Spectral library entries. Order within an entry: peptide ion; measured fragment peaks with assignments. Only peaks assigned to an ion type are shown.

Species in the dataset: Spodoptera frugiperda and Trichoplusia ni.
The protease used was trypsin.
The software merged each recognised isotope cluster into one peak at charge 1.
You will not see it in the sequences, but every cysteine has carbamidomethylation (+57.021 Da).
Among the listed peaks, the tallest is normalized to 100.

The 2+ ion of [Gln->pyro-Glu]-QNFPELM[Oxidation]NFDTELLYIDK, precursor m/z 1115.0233
120.081 98 immonium F
129.103 31 y1-H2O
130.086 33 y1-NH3
136.076 62 immonium Y
147.113 65 y1
244.129 15 y2-H2O
262.140 100 y2
340.188 60 PEL internal
373.146 15 b3
375.225 56 y3
392.182 17 YID internal
459.211 9 DTEL internal
487.222 32 PELM[Oxidation] internal
538.288 75 y4
582.224 7 b5-NH3
599.246 16 b5
651.369 28 y5
764.451 7 y6
1109.579 16 y9
1256.641 17 y10
1370.677 14 y11
Confidence: near certain

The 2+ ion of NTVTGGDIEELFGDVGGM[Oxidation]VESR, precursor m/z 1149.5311
120.081 23 immonium F
175.119 41 y1
183.113 15 TV-H2O internal
188.103 34 a2
198.087 56 b2-H2O
201.124 32 TV internal
216.098 97 b2
262.151 71 y2
297.156 61 b3-H2O
315.166 56 b3
331.125 54 TGGD internal
372.179 23 IEE internal
391.194 27 y3
398.205 16 b4-H2O
399.187 15 b4-NH3
416.215 37 b4
490.262 24 y4
630.326 13 y6-CH4SO
645.284 20 b7
687.344 62 y7-CH4SO
694.320 28 y6
751.338 67 y7
786.411 87 y8-CH4SO
850.408 86 y8
901.440 13 y9-CH4SO
958.457 95 y10-CH4SO
965.439 12 y9
999.437 13 b10-NH3
1022.458 83 y10
1105.526 100 y11-CH4SO
1169.526 77 y11
1218.613 49 y12-CH4SO
1282.615 28 y12
1347.651 27 y13-CH4SO
1411.658 14 y13
1476.703 32 y14-CH4SO
1540.697 41 y14
1589.776 26 y15-CH4SO
1704.814 13 y16-CH4SO
1818.845 28 y18-CH4SO
Confidence: near certain